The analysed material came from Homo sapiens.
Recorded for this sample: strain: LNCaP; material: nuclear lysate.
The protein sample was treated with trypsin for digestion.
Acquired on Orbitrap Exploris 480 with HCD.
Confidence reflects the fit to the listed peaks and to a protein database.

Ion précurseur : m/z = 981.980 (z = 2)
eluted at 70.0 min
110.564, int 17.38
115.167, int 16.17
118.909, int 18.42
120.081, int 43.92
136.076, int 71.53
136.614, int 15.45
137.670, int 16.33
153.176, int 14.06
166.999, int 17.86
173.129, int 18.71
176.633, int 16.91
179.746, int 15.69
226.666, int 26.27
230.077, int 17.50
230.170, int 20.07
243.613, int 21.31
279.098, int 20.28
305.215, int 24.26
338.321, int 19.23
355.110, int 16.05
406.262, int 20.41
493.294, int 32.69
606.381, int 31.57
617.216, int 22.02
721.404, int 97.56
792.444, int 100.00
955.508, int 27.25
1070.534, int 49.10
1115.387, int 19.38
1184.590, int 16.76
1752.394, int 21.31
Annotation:
406.26 → b1
493.29 → b2
606.38 → b3
721.40 → b4
792.44 → b5
955.51 → b6
1070.53 → b7
230.08 → internal DN
279.10 → internal YD
120.08 → imm. F
136.08 → imm. Y
305.22 → intact tag
Proposed peptides:
- (tmtpro)-TSIDAYDNFDNISLA - confident
Elemental formula: C80[13C]7H132N18[15N]2O31
Share of listed intensity explained: 61%
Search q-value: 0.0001
Protein match: Clathrin heavy chain 1 (CLTC, Q00610)
Protein positions: 1482-1496
Neutral mass: 1961.945 Da
Order not fixed by the main ion series: N8-A15